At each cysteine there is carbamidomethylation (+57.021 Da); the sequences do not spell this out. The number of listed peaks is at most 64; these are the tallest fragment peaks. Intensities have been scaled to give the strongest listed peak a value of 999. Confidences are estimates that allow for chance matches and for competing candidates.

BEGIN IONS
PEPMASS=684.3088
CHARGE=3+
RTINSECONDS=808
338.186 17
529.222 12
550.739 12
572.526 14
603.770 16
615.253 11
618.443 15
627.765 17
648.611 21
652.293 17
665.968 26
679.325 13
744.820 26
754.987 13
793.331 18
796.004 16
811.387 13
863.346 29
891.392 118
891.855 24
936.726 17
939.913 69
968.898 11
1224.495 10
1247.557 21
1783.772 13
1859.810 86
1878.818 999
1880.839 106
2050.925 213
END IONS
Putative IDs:
* TAPPVSHHVDFDDEAEER (prob. 0.90)
Formula: C87H127N25O33
Theoretical neutral mass: 2049.9028 Da
Mass error: +0.9 ppm
Matched intensity: 62%
Observed mass: 2049.905 Da
Order taken from the database: T1-A2, P4-V5, S6-H8, V9-F11, D12-R18
Explained peaks: y(16) = 1878.82 | y(15)^2+ = 891.39 | y(16)^2+ = 939.91 | y(7) = 863.35 | y(13)^2+ = 793.33 | y(10) = 1224.50

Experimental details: Sampled organism(s): Phytophthora nicotianae. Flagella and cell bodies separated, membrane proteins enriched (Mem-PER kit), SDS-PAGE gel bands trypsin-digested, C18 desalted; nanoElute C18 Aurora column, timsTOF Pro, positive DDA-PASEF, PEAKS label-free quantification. Sample conditions: material: zoospore cell body membrane fraction; time: zoospore stage; medium: V8 liquid medium, then 2% water agar for 7 days, zoospores released in water; extract: membrane-enriched (Mem-PER), SDS-PAGE gel band in-gel tryptic digest. The sample was digested using trypsin. Source instrument: timsTOF Pro.